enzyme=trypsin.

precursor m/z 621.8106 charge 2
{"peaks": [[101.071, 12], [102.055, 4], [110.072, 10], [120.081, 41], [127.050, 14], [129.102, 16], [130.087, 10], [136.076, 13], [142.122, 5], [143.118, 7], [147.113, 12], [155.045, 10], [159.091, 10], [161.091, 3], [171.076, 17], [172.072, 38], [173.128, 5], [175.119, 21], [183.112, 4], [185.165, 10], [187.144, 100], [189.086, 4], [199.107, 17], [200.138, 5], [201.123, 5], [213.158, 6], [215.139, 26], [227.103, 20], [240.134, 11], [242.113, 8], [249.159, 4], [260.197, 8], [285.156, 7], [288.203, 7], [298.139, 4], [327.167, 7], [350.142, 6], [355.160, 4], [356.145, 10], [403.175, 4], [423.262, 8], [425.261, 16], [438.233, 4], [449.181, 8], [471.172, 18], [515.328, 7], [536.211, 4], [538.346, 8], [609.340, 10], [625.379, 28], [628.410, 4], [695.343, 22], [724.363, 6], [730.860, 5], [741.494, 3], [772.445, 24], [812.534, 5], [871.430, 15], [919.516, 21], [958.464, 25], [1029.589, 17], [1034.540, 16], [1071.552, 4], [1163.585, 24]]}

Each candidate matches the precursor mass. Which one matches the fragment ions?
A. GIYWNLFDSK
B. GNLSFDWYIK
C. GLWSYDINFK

Candidate B. b and y ions with a match: 1 for A, 10 for B and 1 for C.

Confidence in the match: 0.99
Peak identities: y1 (147.11), y2 (260.20), y3 (423.26), y4 (609.34), y5 (724.36), y6 (871.43), y7 (958.46), y8 (1071.55), b2 (172.07), b3 (285.16), y1-18 (129.10), y1-17 (130.09), b2-17 (155.05), b4-17 (355.16), internal FDW (449.18), internal SFDW (536.21), imm F (120.08), imm Y (136.08), imm W (159.09)